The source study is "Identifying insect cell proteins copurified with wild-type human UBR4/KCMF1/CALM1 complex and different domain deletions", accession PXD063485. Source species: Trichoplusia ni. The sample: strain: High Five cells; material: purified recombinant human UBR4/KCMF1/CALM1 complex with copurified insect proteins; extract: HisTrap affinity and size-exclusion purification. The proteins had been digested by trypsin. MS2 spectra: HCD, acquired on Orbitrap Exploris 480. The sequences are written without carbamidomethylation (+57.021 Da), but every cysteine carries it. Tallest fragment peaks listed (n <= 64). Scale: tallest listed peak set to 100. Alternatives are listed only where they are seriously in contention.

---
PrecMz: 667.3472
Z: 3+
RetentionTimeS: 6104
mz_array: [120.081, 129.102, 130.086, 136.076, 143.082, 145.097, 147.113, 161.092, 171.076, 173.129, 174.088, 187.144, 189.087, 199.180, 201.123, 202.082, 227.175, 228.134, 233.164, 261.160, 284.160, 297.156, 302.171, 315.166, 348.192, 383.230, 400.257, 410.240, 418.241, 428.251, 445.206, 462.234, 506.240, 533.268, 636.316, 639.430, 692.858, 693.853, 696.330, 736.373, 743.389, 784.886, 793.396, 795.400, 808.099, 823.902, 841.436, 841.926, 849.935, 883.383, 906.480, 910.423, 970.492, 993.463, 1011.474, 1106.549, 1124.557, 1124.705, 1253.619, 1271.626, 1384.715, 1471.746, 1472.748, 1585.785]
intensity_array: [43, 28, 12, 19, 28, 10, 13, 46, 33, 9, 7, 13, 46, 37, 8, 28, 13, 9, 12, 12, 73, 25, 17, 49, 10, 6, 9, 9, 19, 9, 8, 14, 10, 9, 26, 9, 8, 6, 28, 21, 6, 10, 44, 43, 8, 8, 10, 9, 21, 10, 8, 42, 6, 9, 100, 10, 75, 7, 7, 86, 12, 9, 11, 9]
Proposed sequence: STLINSLFLTDVYDRDK (firm)
Mods: none
Molecular formula: C89H142N22O30
Calculated mass: 1999.0262 Da
Precursor mass error: -3.2 ppm
Matched intensity: 88%
Backbone bonds with an ion: 14 of 16
From protein: Septin-7 isoform X1 (LOC113496464, A0A7E5VT68)
Location: 306-322
Organism: Trichoplusia ni
Observed mass: 1999.020 Da
Peak identities: {"y1": 147.113, "y3": 418.241, "y4": 533.268, "y5": 696.330, "y6": 795.400, "y7": 910.423, "y8": 1011.474, "y8²⁺": 506.240, "y9": 1124.557, "y10": 1271.626, "y10²⁺": 636.316, "y11": 1384.715, "y11²⁺": 692.858, "y12": 1471.746, "y12²⁺": 736.373, "y13": 1585.785, "y13²⁺": 793.396, "y14²⁺": 849.935, "y15²⁺": 906.480, "b2": 189.087, "b3": 302.171, "y1-H2O": 129.102, "y1-NH3": 130.086, "y8-H2O": 993.463, "y9-H2O": 1106.549, "y10-H2O": 1253.619, "y13-NH3²⁺": 784.886, "b2-H2O": 171.076, "b3-H2O": 284.160, "a2": 161.092, "internal SL-CO": 173.129, "internal NS-CO": 174.088, "internal LI-CO": 199.180, "internal SL": 201.123, "internal NS": 202.082, "internal LI": 227.175, "internal IN": 228.134, "internal LF-CO": 233.164, "internal LF": 261.160, "internal INS-H2O": 297.156, "internal INS": 315.166, "internal SLF": 348.192, "internal LINS": 428.251, "internal NSLF": 462.234, "imm F": 120.081, "imm Y": 136.076, "y12+i": 1472.748}